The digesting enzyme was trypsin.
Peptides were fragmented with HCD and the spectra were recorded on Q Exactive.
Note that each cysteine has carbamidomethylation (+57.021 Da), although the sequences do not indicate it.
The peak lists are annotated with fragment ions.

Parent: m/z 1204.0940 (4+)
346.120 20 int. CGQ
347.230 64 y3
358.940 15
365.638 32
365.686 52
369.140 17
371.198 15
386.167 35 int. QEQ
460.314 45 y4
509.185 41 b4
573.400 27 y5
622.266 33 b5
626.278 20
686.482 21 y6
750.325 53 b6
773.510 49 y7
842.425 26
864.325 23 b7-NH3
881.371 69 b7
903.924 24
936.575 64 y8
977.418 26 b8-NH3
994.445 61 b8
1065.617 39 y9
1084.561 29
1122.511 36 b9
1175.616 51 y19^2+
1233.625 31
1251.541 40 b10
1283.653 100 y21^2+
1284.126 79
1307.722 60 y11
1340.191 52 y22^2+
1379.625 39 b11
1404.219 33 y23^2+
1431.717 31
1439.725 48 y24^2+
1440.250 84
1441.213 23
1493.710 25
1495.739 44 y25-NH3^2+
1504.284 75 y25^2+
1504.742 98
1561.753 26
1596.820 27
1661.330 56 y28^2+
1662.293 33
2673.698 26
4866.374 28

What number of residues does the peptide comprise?
Its length is 40 residues.

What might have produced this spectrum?
YCGQLQMIQEQISNLEAQITDVRQEIECQNQEYSLLLSIK, secure, 99%

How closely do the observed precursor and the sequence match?
m/z calculated: 1204.0925. Resulting error: +1.3 ppm.

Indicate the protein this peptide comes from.
Keratin, type I cytoskeletal 9 (KRT9, P35527, Homo sapiens), residues 405 to 444.

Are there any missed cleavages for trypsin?
It contains 1, located after R23.